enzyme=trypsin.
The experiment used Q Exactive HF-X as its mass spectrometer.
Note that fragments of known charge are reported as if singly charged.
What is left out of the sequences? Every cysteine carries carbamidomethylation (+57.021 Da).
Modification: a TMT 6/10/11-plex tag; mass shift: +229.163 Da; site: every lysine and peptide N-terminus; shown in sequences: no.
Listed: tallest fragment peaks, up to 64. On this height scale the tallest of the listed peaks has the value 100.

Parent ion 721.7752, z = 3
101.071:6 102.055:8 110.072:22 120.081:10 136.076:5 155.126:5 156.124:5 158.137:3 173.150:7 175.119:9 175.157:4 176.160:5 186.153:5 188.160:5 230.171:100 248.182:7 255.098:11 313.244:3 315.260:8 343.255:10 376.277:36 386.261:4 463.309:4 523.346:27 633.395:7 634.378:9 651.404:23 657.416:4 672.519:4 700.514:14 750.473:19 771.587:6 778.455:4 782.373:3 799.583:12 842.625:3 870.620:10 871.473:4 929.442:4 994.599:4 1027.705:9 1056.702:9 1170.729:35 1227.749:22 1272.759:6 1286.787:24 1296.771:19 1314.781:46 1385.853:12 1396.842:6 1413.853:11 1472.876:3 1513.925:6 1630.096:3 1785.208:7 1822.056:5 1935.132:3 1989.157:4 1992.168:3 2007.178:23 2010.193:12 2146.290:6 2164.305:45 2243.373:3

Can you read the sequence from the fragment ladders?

The 3+ precursor at m/z 721.7752 corresponds to a neutral mass of 2162.304 Da.

y ladder, read from the C-terminal end, beginning with water plus a proton (19.018):
y1 376.277: +357.259 = K(+229.16)
y2 523.346: +147.069 = F
y3 651.404: +128.058 = Q
y4 750.473: +99.069 = V
The last y ion falls 1412.84 short of MH+, which corresponds to a gap, left open

b series, reading in from the N-terminus, initial value a proton (1.007):
b1 343.255: +342.248 = L/I with the terminal +229.16
b2 700.514: +357.259 = K(+229.16)
b3 799.583: +99.069 = V
b4 870.620: +71.037 = A
b? 1170.729: +300.109 = possibly H + Y, or N + W
b? 1227.749: +57.020 = G
b? 1314.781: +87.032 = S
b? 1413.853: +99.072 = V

These steps get as far as LKVA<300.109>GSVVQFK, leaving the gaps open. Mass does not tell L from I, so L stands for either.

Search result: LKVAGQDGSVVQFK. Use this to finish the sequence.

- GQD: calculated 300.107, observed 300.109
The whole peptide comes to 2162.303 Da, against 2162.304 measured.

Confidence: very strong
Marked peaks:
Q immonium: 101.071
F immonium: 120.081
tag ion: 230.171
a1: 315.260
b1: 343.255
y1: 376.277
y2: 523.346
y3-18: 633.395
y3-17: 634.378
y3: 651.404
a2: 672.519
b2: 700.514
y4: 750.473
a3: 771.587
b3: 799.583
a4: 842.625
b4: 870.620
b7: 1170.729
b8: 1227.749
a9: 1286.787
b9-18: 1296.771
b9: 1314.781
a10: 1385.853
b10: 1413.853